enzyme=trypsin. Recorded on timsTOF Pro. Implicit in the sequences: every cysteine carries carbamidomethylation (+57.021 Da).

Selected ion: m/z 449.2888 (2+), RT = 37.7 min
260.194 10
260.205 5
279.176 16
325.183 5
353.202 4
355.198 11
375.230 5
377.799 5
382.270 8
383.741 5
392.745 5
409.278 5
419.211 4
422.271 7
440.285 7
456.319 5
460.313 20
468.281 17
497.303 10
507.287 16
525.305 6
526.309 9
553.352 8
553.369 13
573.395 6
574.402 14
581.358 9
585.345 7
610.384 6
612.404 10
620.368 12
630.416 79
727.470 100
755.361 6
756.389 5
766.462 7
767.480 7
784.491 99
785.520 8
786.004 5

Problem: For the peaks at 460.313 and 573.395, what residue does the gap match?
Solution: The gap is 113.082, which matches leucine or isoleucine (L/I), residue mass 113.084.

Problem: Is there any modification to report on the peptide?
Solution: No, none to report.

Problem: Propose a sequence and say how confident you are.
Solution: IGPGLSLIK (near certain)

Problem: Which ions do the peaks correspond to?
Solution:
- y7, 727.470
- y8, 784.491
- y6, 630.416
- y4, 460.313
- internal-PGLSL, 468.281
- b6-H2O, 507.287
- b7-H2O, 620.368
- internal-PGLS, 355.198
- y2, 260.194
- y6-H2O, 612.404
- a6, 497.303
- p-H2O 2+, 440.285
- y5, 573.395
- b6, 525.305
- b4, 325.183
- y8 2+, 392.745
- y8-H2O 2+, 383.741